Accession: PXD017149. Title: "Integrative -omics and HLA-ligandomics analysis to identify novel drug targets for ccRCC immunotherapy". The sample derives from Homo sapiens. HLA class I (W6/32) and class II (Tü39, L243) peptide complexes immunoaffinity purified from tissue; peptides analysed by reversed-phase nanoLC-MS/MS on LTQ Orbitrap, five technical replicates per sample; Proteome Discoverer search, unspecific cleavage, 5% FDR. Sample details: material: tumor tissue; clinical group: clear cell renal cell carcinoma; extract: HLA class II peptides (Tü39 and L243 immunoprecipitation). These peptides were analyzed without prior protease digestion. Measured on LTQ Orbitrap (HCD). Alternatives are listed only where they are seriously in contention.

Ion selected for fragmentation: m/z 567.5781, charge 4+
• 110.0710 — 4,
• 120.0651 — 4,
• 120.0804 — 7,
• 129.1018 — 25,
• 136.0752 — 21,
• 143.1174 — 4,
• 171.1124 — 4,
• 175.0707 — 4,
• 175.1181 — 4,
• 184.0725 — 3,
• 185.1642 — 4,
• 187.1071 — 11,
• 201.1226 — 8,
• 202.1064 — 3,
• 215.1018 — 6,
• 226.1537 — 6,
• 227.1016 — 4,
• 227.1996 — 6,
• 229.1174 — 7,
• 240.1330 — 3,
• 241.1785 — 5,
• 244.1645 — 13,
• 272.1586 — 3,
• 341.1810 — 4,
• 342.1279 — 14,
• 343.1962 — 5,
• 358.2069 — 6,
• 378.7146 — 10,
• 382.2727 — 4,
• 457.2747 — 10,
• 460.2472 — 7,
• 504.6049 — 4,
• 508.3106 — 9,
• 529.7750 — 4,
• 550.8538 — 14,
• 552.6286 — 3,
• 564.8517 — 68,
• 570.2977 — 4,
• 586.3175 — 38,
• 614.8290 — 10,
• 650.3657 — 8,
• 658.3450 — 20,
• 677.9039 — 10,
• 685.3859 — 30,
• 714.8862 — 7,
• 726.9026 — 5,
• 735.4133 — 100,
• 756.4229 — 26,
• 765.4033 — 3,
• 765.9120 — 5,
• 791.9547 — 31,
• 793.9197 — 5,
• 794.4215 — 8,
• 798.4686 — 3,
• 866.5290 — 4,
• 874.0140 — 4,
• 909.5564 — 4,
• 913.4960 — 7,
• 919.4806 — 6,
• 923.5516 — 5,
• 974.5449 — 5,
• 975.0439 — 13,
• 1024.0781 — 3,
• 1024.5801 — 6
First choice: RKIGARVYALPEDLVEVNPK
Confidence: very likely
PTMs: none
Monoisotopic mass: 2266.2798 Da
Mass error: +1.6 ppm
Bond coverage: 9 of 19
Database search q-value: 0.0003
Organism: Homo sapiens
Observed mass: 2266.283 Da
Assigned peaks:
129.1018,y1-18
136.0752,immonium Y
143.1174,int IG-28
171.1124,int IG
201.1226,int DL-28
226.1537,y2-18
227.1016,int PE
229.1174,int DL
244.1645,y2
341.1810,y3-17
342.1279,int PED
343.1962,y6(2+)
358.2069,y3
457.2747,y4
508.3106,b9(2+)
564.8517,b10(2+)
570.2977,y10(2+)
586.3175,y5
677.9039,b12(2+)
685.3859,y6
726.9026,b13-17(2+)
735.4133,b13(2+)
791.9547,b14(2+)
798.4686,y7
913.4960,y8